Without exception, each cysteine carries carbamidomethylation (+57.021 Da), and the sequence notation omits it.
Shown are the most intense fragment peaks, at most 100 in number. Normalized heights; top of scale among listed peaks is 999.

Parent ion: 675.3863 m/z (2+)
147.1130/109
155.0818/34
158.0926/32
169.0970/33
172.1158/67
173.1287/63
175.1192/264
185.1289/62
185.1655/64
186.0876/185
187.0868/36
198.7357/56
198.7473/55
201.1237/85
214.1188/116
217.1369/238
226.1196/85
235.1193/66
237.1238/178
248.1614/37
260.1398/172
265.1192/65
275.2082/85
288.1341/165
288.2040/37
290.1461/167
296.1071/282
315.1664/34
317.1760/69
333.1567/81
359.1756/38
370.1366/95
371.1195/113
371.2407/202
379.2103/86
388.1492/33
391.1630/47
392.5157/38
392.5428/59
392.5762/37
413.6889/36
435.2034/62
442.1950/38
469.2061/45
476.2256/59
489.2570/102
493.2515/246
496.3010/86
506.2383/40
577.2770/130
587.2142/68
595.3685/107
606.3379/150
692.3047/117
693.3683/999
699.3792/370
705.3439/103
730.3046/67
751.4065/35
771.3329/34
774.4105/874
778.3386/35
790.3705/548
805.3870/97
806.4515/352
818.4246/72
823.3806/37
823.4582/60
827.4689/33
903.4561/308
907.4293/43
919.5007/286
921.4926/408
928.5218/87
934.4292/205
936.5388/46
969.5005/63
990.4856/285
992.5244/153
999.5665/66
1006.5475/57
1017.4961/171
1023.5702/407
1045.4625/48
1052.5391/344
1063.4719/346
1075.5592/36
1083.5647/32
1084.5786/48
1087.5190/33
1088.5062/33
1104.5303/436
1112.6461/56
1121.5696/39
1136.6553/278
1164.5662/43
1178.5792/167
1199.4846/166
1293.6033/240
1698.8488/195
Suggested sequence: NVISNNIVHALR
Confidence: 90%
Competing matches: none
PTMs: none
Error: +0.4 ppm
Intensity explained: 10%
Bond coverage: 7 of 11
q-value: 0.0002
Observed mass: 1348.758 Da
Ion assignments:
mz,ion
1023.5702,y9+
1136.6553,y10+
175.1192,y1+
214.1188,b2+
595.3685,y5+
496.3010,y4+
1006.5475,y9-NH3+
936.5388,y8+
288.2040,y2+
158.0926,y1-NH3+
Probable second peptide in the scan: QSGDVNKDGEADISINGFR (3+), giving y3+ 379.2103, b4+ 388.1492, y4+ 493.2515, y5+ 606.3379, y6+ 693.3683, y7+ 806.4515, y9+ 992.5244, y11+ 1178.5792, y12+ 1293.6033

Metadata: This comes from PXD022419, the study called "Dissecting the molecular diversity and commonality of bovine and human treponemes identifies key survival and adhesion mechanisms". Conditions of this sample: organism: Treponema phagedenis; material: cell pellet. The enzyme used for digestion was trypsin. Spectra were acquired on Q Exactive.